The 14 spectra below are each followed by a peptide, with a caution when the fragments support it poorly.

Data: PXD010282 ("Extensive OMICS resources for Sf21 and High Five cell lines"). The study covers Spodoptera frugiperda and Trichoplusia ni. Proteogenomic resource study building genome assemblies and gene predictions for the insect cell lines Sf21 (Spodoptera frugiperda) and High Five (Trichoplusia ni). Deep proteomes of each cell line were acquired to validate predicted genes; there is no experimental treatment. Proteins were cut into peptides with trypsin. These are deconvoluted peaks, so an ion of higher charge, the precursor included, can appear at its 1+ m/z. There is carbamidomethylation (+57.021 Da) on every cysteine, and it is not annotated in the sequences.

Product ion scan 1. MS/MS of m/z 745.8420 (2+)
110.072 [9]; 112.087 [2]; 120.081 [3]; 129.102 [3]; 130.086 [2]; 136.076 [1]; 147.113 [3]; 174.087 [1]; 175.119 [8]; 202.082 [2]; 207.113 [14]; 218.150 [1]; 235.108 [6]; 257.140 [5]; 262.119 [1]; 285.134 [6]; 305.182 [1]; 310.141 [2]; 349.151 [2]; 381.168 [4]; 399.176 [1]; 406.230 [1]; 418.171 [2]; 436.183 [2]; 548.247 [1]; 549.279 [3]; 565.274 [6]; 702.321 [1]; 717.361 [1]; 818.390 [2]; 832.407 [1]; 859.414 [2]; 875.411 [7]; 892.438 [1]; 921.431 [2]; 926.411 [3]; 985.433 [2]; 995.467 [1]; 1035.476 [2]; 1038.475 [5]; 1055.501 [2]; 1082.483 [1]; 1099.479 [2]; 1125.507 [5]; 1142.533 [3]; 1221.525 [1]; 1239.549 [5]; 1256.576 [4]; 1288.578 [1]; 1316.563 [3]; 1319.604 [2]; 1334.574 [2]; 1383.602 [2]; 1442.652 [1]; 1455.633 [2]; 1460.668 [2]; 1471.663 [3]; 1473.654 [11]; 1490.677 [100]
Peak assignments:
| m/z | ion |
|---|---|
| 175.12 | y1 |
| 565.27 | y4 |
| 892.44 | y8 |
| 1055.50 | y9 |
| 1142.53 | y10 |
| 1256.58 | y11 |
| 702.32 | y12++ |
| 235.11 | b2 |
| 349.15 | b3 |
| 436.18 | b4 |
| 926.41 | b9 |
| 1316.56 | b12 |
| 548.25 | y4-NH3 |
| 818.39 | y7-NH3 |
| 875.41 | y8-NH3 |
| 1038.48 | y9-NH3 |
| 1125.51 | y10-NH3 |
| 1239.55 | y11-NH3 |
| 418.17 | b4-H2O |
| 207.11 | a2 |
| 1288.58 | a12 |
| 1490.68 | p |
| 112.09 | immonium R-NH3 |
| 120.08 | immonium F |
| 136.08 | immonium Y |
Peptide call: SFNSYGGGRP(ox)YNR
Conf.: 70%

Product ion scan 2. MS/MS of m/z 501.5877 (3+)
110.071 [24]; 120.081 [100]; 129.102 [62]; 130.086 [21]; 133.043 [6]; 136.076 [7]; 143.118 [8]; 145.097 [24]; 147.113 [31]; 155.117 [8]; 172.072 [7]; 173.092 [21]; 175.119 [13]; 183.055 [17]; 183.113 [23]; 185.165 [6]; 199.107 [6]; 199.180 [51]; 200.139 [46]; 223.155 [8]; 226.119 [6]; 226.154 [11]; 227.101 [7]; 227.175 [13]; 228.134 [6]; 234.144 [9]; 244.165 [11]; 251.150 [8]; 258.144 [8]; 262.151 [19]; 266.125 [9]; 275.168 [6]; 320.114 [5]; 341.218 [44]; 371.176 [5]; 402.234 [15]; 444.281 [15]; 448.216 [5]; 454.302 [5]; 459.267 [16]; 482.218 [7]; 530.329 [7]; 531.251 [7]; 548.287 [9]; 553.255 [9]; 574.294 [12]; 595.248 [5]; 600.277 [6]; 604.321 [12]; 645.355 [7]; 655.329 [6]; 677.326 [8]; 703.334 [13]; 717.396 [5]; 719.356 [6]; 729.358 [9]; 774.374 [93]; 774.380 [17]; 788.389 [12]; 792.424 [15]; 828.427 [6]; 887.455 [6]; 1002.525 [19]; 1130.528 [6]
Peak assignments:
| m/z | ion |
|---|---|
| 147.11 | y1 |
| 275.17 | y2 |
| 604.32 | y5 |
| 719.36 | y6 |
| 1130.53 | y10 |
| 129.10 | y1-H2O |
| 130.09 | y1-NH3 |
| 258.14 | y2-NH3 |
| 120.08 | immonium F |
Peptide call: FPKPENADTDLQK
Conf.: 90%

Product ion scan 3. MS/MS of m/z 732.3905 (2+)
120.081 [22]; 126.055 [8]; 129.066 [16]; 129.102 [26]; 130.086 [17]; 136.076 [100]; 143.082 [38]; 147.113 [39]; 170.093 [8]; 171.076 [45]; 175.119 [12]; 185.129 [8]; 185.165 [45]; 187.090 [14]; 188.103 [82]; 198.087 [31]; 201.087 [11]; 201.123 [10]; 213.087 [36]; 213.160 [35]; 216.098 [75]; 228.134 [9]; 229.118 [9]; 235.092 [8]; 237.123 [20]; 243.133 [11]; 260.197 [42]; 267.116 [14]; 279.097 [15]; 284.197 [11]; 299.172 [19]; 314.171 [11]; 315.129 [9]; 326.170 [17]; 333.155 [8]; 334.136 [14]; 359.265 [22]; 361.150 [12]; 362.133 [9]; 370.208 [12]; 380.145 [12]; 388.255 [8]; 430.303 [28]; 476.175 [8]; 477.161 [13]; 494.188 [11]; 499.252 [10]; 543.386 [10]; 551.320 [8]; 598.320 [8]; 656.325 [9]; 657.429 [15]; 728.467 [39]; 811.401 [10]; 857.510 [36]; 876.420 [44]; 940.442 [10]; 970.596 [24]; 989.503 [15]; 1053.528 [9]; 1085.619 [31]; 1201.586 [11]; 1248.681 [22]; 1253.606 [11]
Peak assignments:
| m/z | ion |
|---|---|
| 147.11 | y1 |
| 260.20 | y2 |
| 359.27 | y3 |
| 430.30 | y4 |
| 543.39 | y5 |
| 657.43 | y6 |
| 728.47 | y7 |
| 857.51 | y8 |
| 970.60 | y9 |
| 1085.62 | y10 |
| 1248.68 | y11 |
| 216.10 | b2 |
| 494.19 | b4 |
| 129.10 | y1-H2O |
| 130.09 | y1-NH3 |
| 198.09 | b2-H2O |
| 361.15 | b3-H2O |
| 362.13 | b3-NH3 |
| 476.18 | b4-H2O |
| 477.16 | b4-NH3 |
| 188.10 | a2 |
| 185.13 | internal LA |
| 185.17 | internal VL-CO |
| 201.09 | internal EA |
| 201.12 | internal DL-CO |
| 213.16 | internal VL |
| 228.13 | internal NL |
| 229.12 | internal DL |
| 243.13 | internal LE |
| 279.10 | internal YD |
| 284.20 | internal LAV |
| 299.17 | internal ANL |
| 314.17 | internal LEA |
| 315.13 | internal EAN |
| 370.21 | internal ANLA |
| 380.15 | internal TYD |
| 136.08 | immonium Y |
Peptide call: NTYDLEANLAVLK
Conf.: 99%

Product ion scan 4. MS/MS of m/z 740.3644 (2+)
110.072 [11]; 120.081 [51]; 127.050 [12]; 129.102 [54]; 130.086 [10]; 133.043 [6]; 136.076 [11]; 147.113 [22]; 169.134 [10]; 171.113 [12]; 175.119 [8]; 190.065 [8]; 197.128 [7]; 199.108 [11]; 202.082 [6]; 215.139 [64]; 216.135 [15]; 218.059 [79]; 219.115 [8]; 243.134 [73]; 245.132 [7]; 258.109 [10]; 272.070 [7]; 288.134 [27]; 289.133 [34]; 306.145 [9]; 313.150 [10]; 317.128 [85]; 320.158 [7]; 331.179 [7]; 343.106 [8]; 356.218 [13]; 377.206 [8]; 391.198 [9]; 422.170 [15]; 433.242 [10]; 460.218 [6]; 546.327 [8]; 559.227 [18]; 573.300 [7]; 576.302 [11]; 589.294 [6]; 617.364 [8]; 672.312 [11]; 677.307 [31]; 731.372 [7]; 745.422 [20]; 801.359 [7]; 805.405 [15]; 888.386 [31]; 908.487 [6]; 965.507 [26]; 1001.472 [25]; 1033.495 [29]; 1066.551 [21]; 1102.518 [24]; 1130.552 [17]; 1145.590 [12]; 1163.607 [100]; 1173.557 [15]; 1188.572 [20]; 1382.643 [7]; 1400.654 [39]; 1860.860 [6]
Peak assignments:
| m/z | ion |
|---|---|
| 147.11 | y1 |
| 433.24 | y4 |
| 546.33 | y5 |
| 617.36 | y6 |
| 745.42 | y8 |
| 908.49 | y9 |
| 965.51 | y10 |
| 1066.55 | y11 |
| 1163.61 | y12 |
| 218.06 | b2 |
| 317.13 | b3 |
| 129.10 | y1-H2O |
| 130.09 | y1-NH3 |
| 1145.59 | y12-H2O |
| 573.30 | y12-H2O++ |
| 133.04 | a1 |
| 190.07 | a2 |
| 289.13 | a3 |
| 731.37 | p-H2O++ |
| 136.08 | immonium Y |
Peptide call: CGVPTGYGAALNTAK
Conf.: 99%

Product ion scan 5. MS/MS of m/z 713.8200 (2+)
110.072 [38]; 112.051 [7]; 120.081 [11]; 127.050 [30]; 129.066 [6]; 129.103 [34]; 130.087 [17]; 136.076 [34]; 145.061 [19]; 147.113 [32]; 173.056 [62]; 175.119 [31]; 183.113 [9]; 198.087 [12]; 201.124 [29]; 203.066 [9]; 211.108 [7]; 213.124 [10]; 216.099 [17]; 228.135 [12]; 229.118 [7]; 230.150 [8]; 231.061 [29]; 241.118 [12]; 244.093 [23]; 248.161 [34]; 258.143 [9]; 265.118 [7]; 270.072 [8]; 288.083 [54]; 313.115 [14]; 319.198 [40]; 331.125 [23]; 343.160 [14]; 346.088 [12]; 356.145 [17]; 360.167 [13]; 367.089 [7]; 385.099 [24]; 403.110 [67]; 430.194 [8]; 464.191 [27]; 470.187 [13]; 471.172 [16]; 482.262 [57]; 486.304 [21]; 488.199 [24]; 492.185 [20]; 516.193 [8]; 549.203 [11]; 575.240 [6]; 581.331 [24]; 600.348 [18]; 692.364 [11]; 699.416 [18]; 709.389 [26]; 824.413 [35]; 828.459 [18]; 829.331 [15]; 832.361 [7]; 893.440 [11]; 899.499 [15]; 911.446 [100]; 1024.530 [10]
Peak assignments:
| m/z | ion |
|---|---|
| 147.11 | y1 |
| 248.16 | y2 |
| 319.20 | y3 |
| 482.26 | y4 |
| 581.33 | y5 |
| 709.39 | y6 |
| 824.41 | y7 |
| 911.45 | y8 |
| 1024.53 | y9 |
| 173.06 | b2 |
| 288.08 | b3 |
| 403.11 | b4 |
| 516.19 | b5 |
| 129.10 | y1-H2O |
| 130.09 | y1-NH3 |
| 230.15 | y2-H2O |
| 692.36 | y6-NH3 |
| 893.44 | y8-H2O |
| 270.07 | b3-H2O |
| 385.10 | b4-H2O |
| 145.06 | a2 |
| 488.20 | a5 |
| 183.11 | internal IS-H2O |
| 201.12 | internal IS |
| 203.07 | internal SN(deam) |
| 216.10 | internal N(deam)Q-CO |
| 228.14 | internal QV |
| 229.12 | internal DI |
| 231.06 | internal DD |
| 244.09 | internal N(deam)Q |
| 313.12 | internal SN(deam)Q-H2O |
| 331.13 | internal SN(deam)Q |
| 343.16 | internal N(deam)QV |
| 346.09 | internal DDD |
| 430.19 | internal SN(deam)QV |
| 136.08 | immonium Y |
Peptide call: GDDDISN(deam)QVYATK
Conf.: 99%

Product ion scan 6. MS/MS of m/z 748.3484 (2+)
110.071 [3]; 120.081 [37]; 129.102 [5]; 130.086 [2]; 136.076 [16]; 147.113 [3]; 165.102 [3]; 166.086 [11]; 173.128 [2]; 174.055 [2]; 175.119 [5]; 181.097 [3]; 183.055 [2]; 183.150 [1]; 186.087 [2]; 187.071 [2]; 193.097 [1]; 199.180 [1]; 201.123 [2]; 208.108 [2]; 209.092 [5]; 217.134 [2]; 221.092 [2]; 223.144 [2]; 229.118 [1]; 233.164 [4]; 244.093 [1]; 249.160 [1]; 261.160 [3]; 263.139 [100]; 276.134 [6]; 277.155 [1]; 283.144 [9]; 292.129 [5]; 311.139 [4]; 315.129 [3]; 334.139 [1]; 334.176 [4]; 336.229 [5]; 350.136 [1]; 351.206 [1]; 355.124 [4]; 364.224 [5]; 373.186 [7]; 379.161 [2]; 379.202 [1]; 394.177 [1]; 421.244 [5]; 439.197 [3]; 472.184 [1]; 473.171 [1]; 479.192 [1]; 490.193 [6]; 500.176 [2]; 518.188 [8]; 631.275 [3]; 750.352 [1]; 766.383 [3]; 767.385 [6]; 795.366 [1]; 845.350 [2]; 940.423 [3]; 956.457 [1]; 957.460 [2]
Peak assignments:
| m/z | ion |
|---|---|
| 166.09 | y1 |
| 263.14 | y2 |
| 311.14 | b2 |
| 439.20 | b3 |
| 845.35 | b7 |
| 373.19 | y3-H2O |
| 479.19 | b4-NH3 |
| 940.42 | b8-H2O |
| 283.14 | a2 |
| 186.09 | internal QG |
| 187.07 | internal GE |
| 193.10 | internal GY-CO |
| 221.09 | internal GY |
| 233.16 | internal LF-CO |
| 244.09 | internal GEG |
| 249.16 | internal YL-CO |
| 261.16 | internal LF |
| 276.13 | internal FQ |
| 277.16 | internal YL |
| 292.13 | internal YQ |
| 315.13 | internal QGE |
| 334.18 | internal GYL |
| 350.14 | internal EGY |
| 120.08 | immonium F |
| 136.08 | immonium Y |
Peptide call: FYQGEGYLFQPF
Conf.: 55%

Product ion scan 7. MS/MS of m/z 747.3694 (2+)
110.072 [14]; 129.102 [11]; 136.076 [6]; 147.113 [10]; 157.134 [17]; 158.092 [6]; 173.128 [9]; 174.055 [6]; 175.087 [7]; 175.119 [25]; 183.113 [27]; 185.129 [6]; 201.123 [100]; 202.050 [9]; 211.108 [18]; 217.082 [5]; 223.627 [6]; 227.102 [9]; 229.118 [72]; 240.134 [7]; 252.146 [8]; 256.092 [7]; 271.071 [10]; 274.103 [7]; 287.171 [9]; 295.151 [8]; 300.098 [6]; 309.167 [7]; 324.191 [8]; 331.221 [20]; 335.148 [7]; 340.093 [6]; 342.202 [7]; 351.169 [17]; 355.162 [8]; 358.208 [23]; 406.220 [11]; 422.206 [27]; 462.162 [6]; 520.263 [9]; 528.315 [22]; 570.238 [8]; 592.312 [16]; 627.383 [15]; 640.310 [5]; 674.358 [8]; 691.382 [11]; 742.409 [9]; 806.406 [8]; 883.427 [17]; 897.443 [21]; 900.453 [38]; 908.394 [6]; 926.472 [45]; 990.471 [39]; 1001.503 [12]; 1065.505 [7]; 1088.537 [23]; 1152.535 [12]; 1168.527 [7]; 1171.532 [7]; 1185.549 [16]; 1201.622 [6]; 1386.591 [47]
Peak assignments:
| m/z | ion |
|---|---|
| 147.11 | y1 |
| 351.17 | y3 |
| 422.21 | y4 |
| 592.31 | y6 |
| 691.38 | y7 |
| 806.41 | y8 |
| 1065.51 | y10 |
| 1152.54 | y11 |
| 229.12 | b2 |
| 342.20 | b3 |
| 129.10 | y1-H2O |
| 287.17 | y3-CH4SO |
| 358.21 | y4-CH4SO |
| 528.32 | y6-CH4SO |
| 627.38 | y7-CH4SO |
| 674.36 | y7-NH3 |
| 742.41 | y8-CH4SO |
| 990.47 | y9-H2O |
| 1001.50 | y10-CH4SO |
| 1088.54 | y11-CH4SO |
| 1201.62 | y12-CH4SO |
| 211.11 | b2-H2O |
| 324.19 | b3-H2O |
| 201.12 | a2 |
| 462.16 | internal SGW(ox)D |
Peptide call: EVISGW(ox)DVGIAGM(ox)K
Conf.: 75%

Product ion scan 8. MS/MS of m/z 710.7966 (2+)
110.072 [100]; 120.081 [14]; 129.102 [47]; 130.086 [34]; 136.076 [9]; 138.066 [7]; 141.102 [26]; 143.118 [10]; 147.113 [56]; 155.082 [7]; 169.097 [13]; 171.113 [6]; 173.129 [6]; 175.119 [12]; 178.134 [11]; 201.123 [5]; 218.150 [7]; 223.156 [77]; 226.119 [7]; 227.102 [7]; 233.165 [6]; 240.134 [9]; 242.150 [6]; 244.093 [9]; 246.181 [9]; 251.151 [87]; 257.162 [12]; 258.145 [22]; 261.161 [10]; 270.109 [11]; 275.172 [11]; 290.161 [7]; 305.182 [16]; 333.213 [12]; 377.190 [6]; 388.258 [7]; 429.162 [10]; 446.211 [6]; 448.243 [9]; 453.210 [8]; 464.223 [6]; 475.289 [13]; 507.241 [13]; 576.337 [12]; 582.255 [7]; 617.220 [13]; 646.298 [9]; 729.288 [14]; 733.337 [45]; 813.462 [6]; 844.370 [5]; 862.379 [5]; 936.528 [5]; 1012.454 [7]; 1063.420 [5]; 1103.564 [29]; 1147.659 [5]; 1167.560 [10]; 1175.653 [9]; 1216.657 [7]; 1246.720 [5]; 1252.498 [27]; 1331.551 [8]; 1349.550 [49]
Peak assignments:
| m/z | ion |
|---|---|
| 147.11 | y1 |
| 218.15 | y2 |
| 305.18 | y3 |
| 507.24 | y5 |
| 733.34 | y7 |
| 862.38 | y8 |
| 1252.50 | y11 |
| 1349.55 | y12 |
| 169.10 | b2 |
| 226.12 | b3 |
| 129.10 | y1-H2O |
| 130.09 | y1-NH3 |
| 201.12 | y2-NH3 |
| 844.37 | y8-H2O |
| 1063.42 | y9-NH3 |
| 1331.55 | y12-H2O |
| 141.10 | a2 |
| 270.11 | internal PGD |
| 429.16 | internal PESD |
| 617.22 | internal PGDW(diox)E |
Peptide call: APGDW(diox)EPESDSAK
Conf.: 90%

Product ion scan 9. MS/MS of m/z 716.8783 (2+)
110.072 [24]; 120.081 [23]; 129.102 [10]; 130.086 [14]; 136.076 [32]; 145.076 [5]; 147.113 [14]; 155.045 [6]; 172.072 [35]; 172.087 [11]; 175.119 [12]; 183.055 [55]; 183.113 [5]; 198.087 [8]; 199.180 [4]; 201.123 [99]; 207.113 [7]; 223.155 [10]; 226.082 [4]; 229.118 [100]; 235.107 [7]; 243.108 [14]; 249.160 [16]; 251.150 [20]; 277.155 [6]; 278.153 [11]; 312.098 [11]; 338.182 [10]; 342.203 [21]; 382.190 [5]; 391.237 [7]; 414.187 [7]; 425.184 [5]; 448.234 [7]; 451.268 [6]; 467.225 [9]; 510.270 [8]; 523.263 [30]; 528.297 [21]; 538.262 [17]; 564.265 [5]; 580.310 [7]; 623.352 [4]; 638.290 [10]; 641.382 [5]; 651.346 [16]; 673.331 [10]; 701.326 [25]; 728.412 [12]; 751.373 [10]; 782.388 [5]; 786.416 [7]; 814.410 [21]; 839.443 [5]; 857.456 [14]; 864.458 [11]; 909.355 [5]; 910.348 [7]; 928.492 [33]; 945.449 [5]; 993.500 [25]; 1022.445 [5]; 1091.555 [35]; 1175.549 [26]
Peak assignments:
| m/z | ion |
|---|---|
| 147.11 | y1 |
| 278.15 | y2 |
| 391.24 | y3 |
| 528.30 | y4 |
| 641.38 | y5 |
| 728.41 | y6 |
| 857.46 | y7 |
| 928.49 | y8 |
| 1091.56 | y9 |
| 229.12 | b2 |
| 342.20 | b3 |
| 129.10 | y1-H2O |
| 130.09 | y1-NH3 |
| 839.44 | y7-H2O |
| 201.12 | a2 |
| 207.11 | internal YA-CO |
| 223.16 | internal LH-CO |
| 235.11 | internal YA |
| 249.16 | internal IY-CO |
| 251.15 | internal LH |
| 277.16 | internal IY |
| 338.18 | internal SLH |
| 382.19 | internal HIM |
| 451.27 | internal SLHI |
| 467.23 | internal ESLH |
| 110.07 | immonium H |
| 136.08 | immonium Y |
Peptide call: DLIYAESLHIMK
Conf.: 99%

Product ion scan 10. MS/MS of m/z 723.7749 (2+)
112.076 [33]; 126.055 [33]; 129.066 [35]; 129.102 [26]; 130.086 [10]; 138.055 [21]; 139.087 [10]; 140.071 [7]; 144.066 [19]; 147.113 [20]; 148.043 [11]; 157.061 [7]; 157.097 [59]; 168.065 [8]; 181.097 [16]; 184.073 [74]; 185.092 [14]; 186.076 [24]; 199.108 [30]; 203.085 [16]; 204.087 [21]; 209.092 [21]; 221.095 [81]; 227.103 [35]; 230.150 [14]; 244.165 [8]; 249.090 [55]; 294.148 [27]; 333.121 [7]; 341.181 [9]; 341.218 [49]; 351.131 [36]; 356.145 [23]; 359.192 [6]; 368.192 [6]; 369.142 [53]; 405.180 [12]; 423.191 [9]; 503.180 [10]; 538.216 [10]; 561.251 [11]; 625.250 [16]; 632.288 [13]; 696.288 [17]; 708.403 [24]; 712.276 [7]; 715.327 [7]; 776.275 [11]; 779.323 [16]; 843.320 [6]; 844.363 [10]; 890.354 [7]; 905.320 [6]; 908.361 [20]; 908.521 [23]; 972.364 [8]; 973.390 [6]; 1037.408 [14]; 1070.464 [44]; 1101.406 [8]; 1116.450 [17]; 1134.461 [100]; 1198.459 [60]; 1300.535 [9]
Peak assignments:
| m/z | ion |
|---|---|
| 147.11 | y1 |
| 712.28 | y6 |
| 843.32 | y7 |
| 972.36 | y8 |
| 1101.41 | y9 |
| 1198.46 | y10 |
| 249.09 | b2 |
| 129.10 | y1-H2O |
| 130.09 | y1-NH3 |
| 185.09 | b2-CH4SO |
| 221.10 | a2 |
Peptide call: M(ox)TPEEMASDEM(diox)K
Conf.: 70%
Could also be: M(ox)TPEEM(diox)ASDEMK (15%)
Too few site-determining ions to place the modification firmly.

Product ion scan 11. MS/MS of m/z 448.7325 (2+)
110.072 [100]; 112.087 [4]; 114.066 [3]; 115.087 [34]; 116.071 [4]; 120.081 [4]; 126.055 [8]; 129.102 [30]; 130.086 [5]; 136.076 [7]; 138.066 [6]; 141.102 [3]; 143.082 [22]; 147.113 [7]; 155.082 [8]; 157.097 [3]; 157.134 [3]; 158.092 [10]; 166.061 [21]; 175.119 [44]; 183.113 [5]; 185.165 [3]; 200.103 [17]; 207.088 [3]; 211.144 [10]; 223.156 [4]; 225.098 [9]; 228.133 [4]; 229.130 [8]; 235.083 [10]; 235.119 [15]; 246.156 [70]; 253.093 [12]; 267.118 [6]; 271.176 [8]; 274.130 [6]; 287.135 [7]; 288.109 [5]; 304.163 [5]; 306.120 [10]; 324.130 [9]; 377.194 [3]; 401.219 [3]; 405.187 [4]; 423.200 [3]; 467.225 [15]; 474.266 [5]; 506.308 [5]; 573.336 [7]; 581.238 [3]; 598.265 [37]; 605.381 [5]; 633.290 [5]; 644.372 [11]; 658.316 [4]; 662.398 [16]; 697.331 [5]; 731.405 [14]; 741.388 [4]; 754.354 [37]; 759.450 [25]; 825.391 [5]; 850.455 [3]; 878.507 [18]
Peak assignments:
| m/z | ion |
|---|---|
| 175.12 | y1 |
| 246.16 | y2 |
| 474.27 | y4 |
| 573.34 | y5 |
| 644.37 | y6 |
| 731.41 | y7 |
| 166.06 | b1 |
| 253.09 | b2 |
| 324.13 | b3 |
| 423.20 | b4 |
| 158.09 | y1-NH3 |
| 229.13 | y2-NH3 |
| 235.08 | b2-H2O |
| 306.12 | b3-H2O |
| 405.19 | b4-H2O |
| 138.07 | a1 |
| 225.10 | a2 |
| 110.07 | immonium H |
| 112.09 | immonium R-NH3 |
Peptide call: (fo)-HSAVLDAR
Conf.: 85%

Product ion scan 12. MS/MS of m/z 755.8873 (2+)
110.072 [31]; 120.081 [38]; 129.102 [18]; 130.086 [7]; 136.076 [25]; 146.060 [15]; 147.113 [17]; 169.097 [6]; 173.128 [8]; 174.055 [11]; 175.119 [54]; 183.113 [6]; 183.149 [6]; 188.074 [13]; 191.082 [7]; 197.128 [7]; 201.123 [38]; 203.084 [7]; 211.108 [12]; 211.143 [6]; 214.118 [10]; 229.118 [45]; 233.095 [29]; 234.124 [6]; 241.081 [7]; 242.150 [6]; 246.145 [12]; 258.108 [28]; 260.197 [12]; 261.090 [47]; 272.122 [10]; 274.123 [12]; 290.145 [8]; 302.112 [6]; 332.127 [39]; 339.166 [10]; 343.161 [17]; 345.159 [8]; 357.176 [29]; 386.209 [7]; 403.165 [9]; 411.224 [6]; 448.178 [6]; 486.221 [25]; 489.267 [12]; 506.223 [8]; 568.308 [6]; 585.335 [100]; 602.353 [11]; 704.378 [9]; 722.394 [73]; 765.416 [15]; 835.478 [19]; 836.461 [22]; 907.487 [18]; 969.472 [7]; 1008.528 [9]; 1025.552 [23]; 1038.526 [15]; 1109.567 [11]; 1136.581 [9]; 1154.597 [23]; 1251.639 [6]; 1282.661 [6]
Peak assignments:
| m/z | ion |
|---|---|
| 175.12 | y1 |
| 290.15 | y2 |
| 585.34 | y5 |
| 722.39 | y6 |
| 835.48 | y7 |
| 201.12 | b2 |
| 568.31 | y5-NH3 |
| 704.38 | y6-H2O |
| 183.11 | b2-H2O |
| 173.13 | a2 |
| 411.22 | internal PVVD |
| 110.07 | immonium H |
Peptide call: SIQEW(diox)IHPVVDR
Conf.: 75%

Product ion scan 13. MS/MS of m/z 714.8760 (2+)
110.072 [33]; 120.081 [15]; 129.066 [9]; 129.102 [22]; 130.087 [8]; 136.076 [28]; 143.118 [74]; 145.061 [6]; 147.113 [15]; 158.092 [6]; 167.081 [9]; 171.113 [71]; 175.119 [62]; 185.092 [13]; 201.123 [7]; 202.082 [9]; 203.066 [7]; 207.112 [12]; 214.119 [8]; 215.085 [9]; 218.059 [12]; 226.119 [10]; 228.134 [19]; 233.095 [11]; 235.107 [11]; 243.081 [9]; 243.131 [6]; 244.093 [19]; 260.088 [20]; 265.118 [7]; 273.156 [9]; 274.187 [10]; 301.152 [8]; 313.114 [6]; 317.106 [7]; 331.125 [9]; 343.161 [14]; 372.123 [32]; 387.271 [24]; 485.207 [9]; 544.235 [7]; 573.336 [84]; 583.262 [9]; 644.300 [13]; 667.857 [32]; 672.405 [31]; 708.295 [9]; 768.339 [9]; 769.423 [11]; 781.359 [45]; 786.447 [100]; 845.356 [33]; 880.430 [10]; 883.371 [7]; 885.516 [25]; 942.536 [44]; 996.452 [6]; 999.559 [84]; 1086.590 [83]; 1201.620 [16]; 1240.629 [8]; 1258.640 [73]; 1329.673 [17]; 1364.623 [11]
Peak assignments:
| m/z | ion |
|---|---|
| 175.12 | y1 |
| 274.19 | y2 |
| 387.27 | y3 |
| 573.34 | y5 |
| 672.41 | y6 |
| 786.45 | y7 |
| 885.52 | y8 |
| 942.54 | y9 |
| 999.56 | y10 |
| 1086.59 | y11 |
| 1201.62 | y12 |
| 1258.64 | y13 |
| 1329.67 | y14 |
| 171.11 | b2 |
| 228.13 | b3 |
| 343.16 | b4 |
| 544.24 | b7 |
| 158.09 | y1-NH3 |
| 769.42 | y7-NH3 |
| 1240.63 | y13-H2O |
| 143.12 | a2 |
| 129.07 | internal AG |
| 145.06 | internal SG |
| 202.08 | internal SGG |
| 203.07 | internal DS |
| 214.12 | internal VN |
| 244.09 | internal AGD |
| 260.09 | internal GDS |
| 301.15 | internal SGGV |
| 331.13 | internal AGDS |
Peptide call: VAGDSGGVNVGELVR
Conf.: 99%

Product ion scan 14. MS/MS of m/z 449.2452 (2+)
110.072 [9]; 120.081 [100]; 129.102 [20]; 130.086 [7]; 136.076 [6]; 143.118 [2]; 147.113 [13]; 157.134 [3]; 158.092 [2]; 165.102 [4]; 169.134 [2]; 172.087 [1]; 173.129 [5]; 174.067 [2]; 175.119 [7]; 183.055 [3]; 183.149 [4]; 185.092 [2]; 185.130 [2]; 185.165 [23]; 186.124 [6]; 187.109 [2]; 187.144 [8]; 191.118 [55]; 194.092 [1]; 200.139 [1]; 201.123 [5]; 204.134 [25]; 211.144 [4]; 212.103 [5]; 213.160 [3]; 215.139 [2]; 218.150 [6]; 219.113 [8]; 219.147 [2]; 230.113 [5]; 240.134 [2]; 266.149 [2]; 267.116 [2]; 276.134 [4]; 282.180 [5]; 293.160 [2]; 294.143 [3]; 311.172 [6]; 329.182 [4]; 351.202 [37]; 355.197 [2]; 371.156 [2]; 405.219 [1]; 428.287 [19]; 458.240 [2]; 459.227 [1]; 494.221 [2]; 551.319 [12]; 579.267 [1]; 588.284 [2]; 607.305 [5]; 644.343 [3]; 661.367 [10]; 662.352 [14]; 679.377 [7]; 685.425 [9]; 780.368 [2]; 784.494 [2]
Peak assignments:
| m/z | ion |
|---|---|
| 147.11 | y1 |
| 204.13 | y2 |
| 351.20 | y3 |
| 551.32 | y5 |
| 679.38 | y6 |
| 219.11 | b2 |
| 129.10 | y1-H2O |
| 130.09 | y1-NH3 |
| 186.12 | y2-H2O |
| 187.11 | y2-NH3 |
| 661.37 | y6-H2O |
| 662.35 | y6-NH3 |
| 191.12 | a2 |
| 173.13 | internal TV-CO |
| 201.12 | internal TV |
| 212.10 | internal QT-H2O |
| 230.11 | internal QT |
| 276.13 | internal FQ |
| 311.17 | internal QTV-H2O |
| 329.18 | internal QTV |
| 120.08 | immonium F |
Peptide call: AFQTVFGK
Conf.: 98%